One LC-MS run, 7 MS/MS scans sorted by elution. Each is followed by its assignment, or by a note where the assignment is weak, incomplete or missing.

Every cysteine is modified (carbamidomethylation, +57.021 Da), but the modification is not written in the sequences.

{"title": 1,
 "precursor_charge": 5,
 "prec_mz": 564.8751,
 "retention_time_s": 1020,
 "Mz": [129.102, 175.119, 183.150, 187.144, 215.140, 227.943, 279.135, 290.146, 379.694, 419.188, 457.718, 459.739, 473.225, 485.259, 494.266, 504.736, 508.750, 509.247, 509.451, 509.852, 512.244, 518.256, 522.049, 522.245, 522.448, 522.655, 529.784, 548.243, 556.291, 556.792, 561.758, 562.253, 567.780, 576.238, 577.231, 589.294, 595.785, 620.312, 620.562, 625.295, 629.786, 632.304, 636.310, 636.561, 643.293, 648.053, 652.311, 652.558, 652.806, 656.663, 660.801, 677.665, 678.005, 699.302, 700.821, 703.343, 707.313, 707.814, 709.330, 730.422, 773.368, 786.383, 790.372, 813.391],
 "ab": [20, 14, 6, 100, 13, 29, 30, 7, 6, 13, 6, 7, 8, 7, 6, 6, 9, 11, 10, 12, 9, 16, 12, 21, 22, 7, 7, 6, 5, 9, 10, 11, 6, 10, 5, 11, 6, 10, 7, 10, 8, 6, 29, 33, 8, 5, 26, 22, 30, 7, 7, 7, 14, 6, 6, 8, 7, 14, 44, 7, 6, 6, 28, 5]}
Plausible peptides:
- TLPGM(ox)HHPIQM(ox)KPADSEKSNAVEDR (high, 98%)
Mods: oxidation on M5 and oxidation on M11
Error: +2.1 ppm
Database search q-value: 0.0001
Observed mass: 2819.339 Da
Peak identities: a2 at 187.144, y13++ at 709.330, b7 at 790.372, y23^5 2nd isotope at 522.448, y23^5 isotope at 522.245, y4 at 518.256, y1 at 175.119, b18+++ isotope at 678.005, y3 at 419.188, b2 at 215.140, y23^5 at 522.049, y5 at 589.294, internal PGM(ox)HH at 576.238, y11++ at 625.295, y13+++ at 473.225, b11-NH3++ at 629.786, y6 at 703.343, y2 at 290.146, y8++ at 459.739, b18+++ at 677.665, y12++ at 660.801, internal HHPI at 485.259, y14++ at 773.368, y10++ at 567.780, b14++ at 786.383, y13-NH3++ at 700.821

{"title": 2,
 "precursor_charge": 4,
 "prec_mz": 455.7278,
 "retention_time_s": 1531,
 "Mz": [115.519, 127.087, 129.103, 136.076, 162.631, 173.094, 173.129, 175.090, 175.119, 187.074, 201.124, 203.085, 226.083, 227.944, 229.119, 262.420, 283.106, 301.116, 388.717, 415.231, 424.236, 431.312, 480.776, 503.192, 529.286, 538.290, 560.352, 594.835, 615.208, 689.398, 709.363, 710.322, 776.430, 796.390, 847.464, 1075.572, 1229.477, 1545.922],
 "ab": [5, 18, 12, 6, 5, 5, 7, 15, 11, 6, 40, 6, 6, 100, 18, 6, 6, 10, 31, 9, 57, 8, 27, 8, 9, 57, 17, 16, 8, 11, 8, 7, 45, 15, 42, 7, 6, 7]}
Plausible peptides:
- AMENGEIDLASEEKKR (high, 99%)
Mods: none
Error: +2.1 ppm
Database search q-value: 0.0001
Source protein: Oxysterol-binding protein-related protein 1 (Osbpl1a, Q91XL9)
Protein positions: 880-895
Observed mass: 1818.882 Da
Peak identities: y7++ at 424.236, y9++ at 538.290, y6 at 776.430, y7 at 847.464, internal ID-CO at 201.124, y6++ at 388.717, y8++ at 480.776, internal ID at 229.119, y4 at 560.352, y10++ at 594.835, a2 at 175.090, y5 at 689.398, y1 at 175.119, internal ENG at 301.116, y9-H2O++ at 529.286, y7-H2O++ at 415.231, b6-NH3 at 615.208, b5 at 503.192, y3 at 431.312, y9 at 1075.572, b2 at 203.085, internal ENG-H2O at 283.106

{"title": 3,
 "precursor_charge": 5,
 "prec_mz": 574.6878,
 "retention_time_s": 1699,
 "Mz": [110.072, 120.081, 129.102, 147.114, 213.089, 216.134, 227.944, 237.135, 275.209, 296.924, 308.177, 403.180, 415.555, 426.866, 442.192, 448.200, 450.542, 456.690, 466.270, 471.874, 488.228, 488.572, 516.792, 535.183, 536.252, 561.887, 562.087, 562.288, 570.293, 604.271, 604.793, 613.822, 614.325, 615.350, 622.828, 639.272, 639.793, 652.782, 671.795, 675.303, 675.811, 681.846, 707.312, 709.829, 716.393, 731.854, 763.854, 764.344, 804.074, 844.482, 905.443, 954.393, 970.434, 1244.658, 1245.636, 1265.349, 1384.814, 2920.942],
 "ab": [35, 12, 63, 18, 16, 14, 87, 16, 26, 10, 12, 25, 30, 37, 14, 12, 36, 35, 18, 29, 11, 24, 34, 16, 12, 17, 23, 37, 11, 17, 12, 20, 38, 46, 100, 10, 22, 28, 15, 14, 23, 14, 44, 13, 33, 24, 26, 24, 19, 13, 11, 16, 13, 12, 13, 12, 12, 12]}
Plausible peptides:
- M(ox)PSKPGEDFEHAALVPDTSKTPQDKK (fairly high, 90%)
Mods: oxidation on M1
Error: +2.2 ppm
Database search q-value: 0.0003
Source protein: Microtubule-associated protein 2 (Map2, P20357)
Protein positions: 184-209
Observed mass: 2868.403 Da
Peak identities: y11++ at 622.828, y1-H2O at 129.102, y5 at 615.350, b13++ at 707.312, y11-NH3++ at 614.325, precursor-CH4SO^5 2nd isotope at 562.288, H immonium at 110.072, y9++ at 516.792, y6 at 716.393, y11+++ at 415.555, b13+++ at 471.874, b14++ at 763.854, y2 at 275.209, precursor-CH4SO^5 isotope at 562.087, y11-H2O++ at 613.822, y22+++ at 804.074, y8++ at 466.270, y1 at 147.114, precursor-CH4SO^5 at 561.887, internal PD at 213.089, b12++ at 671.795, internal TPQD at 442.192, internal SK at 216.134, y7 at 844.482, y5++ at 308.177, F immonium at 120.081, b12+++ at 448.200, y11 at 1244.658

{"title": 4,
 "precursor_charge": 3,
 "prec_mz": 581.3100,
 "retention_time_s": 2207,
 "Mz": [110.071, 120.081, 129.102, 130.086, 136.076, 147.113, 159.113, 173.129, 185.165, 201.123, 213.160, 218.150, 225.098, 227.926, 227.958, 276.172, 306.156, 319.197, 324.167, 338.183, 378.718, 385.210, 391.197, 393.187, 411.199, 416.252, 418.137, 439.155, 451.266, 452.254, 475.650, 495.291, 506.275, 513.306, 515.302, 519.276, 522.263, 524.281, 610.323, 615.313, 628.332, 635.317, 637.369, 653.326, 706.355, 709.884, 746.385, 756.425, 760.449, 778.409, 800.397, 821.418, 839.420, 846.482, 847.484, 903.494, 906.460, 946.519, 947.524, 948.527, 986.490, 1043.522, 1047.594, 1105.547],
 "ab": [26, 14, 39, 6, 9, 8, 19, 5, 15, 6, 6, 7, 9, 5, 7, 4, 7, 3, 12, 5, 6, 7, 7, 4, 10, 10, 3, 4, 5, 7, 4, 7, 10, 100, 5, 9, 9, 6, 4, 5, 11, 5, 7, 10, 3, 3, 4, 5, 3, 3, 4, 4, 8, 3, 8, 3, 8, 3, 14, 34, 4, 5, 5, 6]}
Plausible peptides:
- SVHSLISDFKDPPTAK (high, 99%)
Mods: none
Error: +2.0 ppm
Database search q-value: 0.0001
Observed mass: 1740.908 Da
Peak identities: y5 at 513.306, y1-H2O at 129.102, H immonium at 110.071, a2 at 159.113, F immonium at 120.081, b3 at 324.167, y6 at 628.332, b5-H2O at 506.275, b4 at 411.199, y4 at 416.252, y14+++ at 519.276, internal HS at 225.098, y1 at 147.113, b8 at 839.420, internal DFK at 391.197, y5-H2O at 495.291, y8++ at 452.254, b3-H2O at 306.156, b6 at 637.369, y2 at 218.150, b5 at 524.281, y1-NH3 at 130.086, y10 at 1105.547, y7++ at 378.718, y2-NH3 at 201.123, internal HSLI at 451.266, b11++ at 615.313, internal HSL at 338.183, y7 at 756.425, internal FK at 276.172, b4-H2O at 393.187, b8-H2O at 821.418, y6-H2O at 610.323, b9 at 986.490, y8 at 903.494, y3 at 319.197, y14++ at 778.409, y13++ at 709.884

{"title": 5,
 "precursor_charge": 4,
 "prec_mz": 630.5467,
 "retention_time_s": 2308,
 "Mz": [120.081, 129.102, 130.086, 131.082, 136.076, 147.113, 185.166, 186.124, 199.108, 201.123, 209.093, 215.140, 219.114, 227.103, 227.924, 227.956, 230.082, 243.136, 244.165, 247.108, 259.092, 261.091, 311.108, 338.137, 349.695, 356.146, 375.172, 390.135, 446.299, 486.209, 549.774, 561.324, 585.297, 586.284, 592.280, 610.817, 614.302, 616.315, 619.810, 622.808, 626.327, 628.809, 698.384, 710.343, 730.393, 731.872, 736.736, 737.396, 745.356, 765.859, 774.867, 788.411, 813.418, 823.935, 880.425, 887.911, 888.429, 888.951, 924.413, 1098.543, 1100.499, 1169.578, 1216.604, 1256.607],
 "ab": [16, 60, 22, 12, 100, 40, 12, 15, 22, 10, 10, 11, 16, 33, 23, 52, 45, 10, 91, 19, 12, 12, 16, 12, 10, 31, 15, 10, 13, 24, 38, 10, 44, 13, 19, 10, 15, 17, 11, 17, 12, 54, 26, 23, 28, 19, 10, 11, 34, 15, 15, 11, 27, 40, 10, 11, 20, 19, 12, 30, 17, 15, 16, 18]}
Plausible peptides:
- MKDLQEPEEYSAGDLDHDLSVK (high, 99%)
Mods: none
Error: +1.7 ppm
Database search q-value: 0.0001
Source protein: Protein Shroom2 (Shroom2, A2ALU4)
Protein positions: 1280-1301
Observed mass: 2518.158 Da
Peak identities: Y immonium at 136.076, y1-H2O at 129.102, y12++ at 628.809, y11++ at 585.297, y1 at 147.113, y10++ at 549.774, b6 at 745.356, internal EP at 227.103, internal EPE at 356.146, y10 at 1098.543, y7 at 813.418, y6 at 698.384, y13++ at 710.343, internal EP-CO at 199.108, y1-NH3 at 130.086, y16+++ at 592.280, y12 at 1256.607, b9 at 1100.499, b5 at 616.315, b3 at 375.172, y14++ at 774.867, y11 at 1169.578, y14-H2O++ at 765.859, y4 at 446.299, internal EPE-H2O at 338.137, internal EE at 259.092, y12-H2O++ at 619.810, y16++ at 887.911, y4-NH3++ at 215.140, y5 at 561.324, y6++ at 349.695, internal EP-H2O at 209.093, internal LS at 201.123

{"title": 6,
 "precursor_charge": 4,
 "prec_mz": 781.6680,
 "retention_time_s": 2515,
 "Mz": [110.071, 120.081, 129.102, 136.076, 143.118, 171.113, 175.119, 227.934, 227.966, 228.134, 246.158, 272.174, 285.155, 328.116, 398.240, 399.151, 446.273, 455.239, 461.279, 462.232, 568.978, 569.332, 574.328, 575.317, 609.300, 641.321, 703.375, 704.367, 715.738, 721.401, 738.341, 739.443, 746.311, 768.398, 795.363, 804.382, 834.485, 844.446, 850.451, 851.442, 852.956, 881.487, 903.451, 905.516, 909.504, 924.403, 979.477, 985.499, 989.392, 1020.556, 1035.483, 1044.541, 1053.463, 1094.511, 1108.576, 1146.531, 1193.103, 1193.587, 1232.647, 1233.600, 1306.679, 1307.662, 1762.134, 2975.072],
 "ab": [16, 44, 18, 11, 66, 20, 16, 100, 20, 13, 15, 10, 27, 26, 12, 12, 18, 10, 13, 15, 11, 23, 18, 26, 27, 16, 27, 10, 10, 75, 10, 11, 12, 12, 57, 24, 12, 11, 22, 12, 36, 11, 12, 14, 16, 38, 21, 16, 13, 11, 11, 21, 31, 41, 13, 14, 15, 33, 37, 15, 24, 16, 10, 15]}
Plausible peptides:
- GLNLNKVGIQTDEKGHILVDEFQNTNVK (fairly high, 90%)
Mods: none
Error: +2.2 ppm
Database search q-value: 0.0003
Source protein: Glutathione reductase, mitochondrial (Gsr, P47791)
Protein positions: 319-346
Observed mass: 3122.643 Da
Peak identities: a2 at 143.118, F immonium at 120.081, y9 at 1094.511, b16++ at 852.956, y10 at 1193.587, y6 at 703.375, b3 at 285.155, y5 at 575.317, y11 at 1306.679, y7 at 850.451, y8 at 979.477, b2 at 171.113, y1-H2O at 129.102, b9-H2O++ at 446.273, b17++ at 909.504, H immonium at 110.071, y21++ at 1193.103, y4 at 461.279, b4 at 398.240, b16-NH3++ at 844.446, b7 at 739.443, b16+++ at 568.978, b20+++ at 715.738

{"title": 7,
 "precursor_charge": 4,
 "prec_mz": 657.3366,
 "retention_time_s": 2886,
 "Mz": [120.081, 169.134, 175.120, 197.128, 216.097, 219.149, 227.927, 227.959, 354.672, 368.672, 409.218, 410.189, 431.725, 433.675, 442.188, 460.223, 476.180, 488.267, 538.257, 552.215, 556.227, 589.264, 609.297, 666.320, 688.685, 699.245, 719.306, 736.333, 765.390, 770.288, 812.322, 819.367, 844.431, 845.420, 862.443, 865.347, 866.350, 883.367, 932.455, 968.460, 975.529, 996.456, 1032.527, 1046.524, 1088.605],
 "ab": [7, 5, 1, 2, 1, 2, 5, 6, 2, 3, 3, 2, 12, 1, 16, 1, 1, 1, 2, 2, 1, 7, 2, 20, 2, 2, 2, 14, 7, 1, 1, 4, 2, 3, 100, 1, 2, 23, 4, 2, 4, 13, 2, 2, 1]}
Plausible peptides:
- VGDPPPEGLPGFNSGVMLLNLEAM(ox)R (low, 60%)
Observed mass: 2625.317 Da
Peak identities: b9 at 862.443, y7++ at 431.725, F immonium at 120.081, y8 at 975.529, y7-NH3 at 845.420, y19++ at 1032.527, b9-H2O at 844.431, y1 at 175.120, y8++ at 488.267
Likely also present: LAM(ox)QEFM(ox)ILPVGAESFR (3+), giving y3 at 409.218, b4 at 460.223, b5 at 589.264, y5 at 609.297, y6 at 666.320, b6 at 736.333, y7 at 765.390, b7 at 883.367, b8 at 996.456

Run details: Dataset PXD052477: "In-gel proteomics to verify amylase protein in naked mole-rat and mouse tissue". The study covers Mus musculus and Heterocephalus glaber. Sample conditions: extract: in-gel tryptic digest. Cleaved with trypsin. Precursors were fragmented using HCD; instrument: Orbitrap Exploris 480.